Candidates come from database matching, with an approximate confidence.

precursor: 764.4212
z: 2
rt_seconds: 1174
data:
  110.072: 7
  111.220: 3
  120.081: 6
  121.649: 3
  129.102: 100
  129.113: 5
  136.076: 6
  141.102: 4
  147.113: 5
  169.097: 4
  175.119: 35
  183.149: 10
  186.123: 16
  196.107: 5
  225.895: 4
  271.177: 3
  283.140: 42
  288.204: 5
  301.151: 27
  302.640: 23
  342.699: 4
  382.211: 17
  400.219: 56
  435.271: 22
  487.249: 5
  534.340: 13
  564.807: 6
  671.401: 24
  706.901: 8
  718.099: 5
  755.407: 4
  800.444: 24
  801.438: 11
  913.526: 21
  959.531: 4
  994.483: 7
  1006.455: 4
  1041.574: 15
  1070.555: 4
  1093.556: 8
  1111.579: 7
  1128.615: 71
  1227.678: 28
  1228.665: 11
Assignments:
ion	m/z
y1 +R	175.12
y2 +I	288.20
y3 +F	435.27
y4 +V	534.34
y5 +H	671.40
y6 +E	800.44
y7 +L	913.53
y8 +Q	1041.57
y9 +S	1128.62
y9^2	564.81
y10 +V	1227.68
y12^2 +GK	706.90
b3 +DGK	301.15
b4 +V	400.22
b5 +S	487.25
b9	994.48
b10 +V	1093.56
y2-NH3	271.18
y9-NH3	1111.58
b3-H2O	283.14
b4-H2O	382.21
precursor-H2O^2	755.41
GK internal	186.12
H immonium	110.07
F immonium	120.08
R immonium	129.11
Best match: DGKVSQLEHVFIR
Assignment confidence: very high, 99%
Mods: none
Elemental formula: C68H110N20O20
Precursor error: +4.8 ppm
Explained intensity: 70%
Cleavages seen: 11 of 12
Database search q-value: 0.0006
Order not fixed by the main ion series: G2-K3

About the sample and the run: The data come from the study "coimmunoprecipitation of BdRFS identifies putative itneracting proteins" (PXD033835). The sample material stems from Brachypodium distachyon. Recorded for this sample: material: leaf; health: healthy; extract: co-immunoprecipitation eluate, in-gel trypsin digest. The peptides come from proteins digested with trypsin. The spectra come from Q Exactive HF, and fragmentation was by HCD.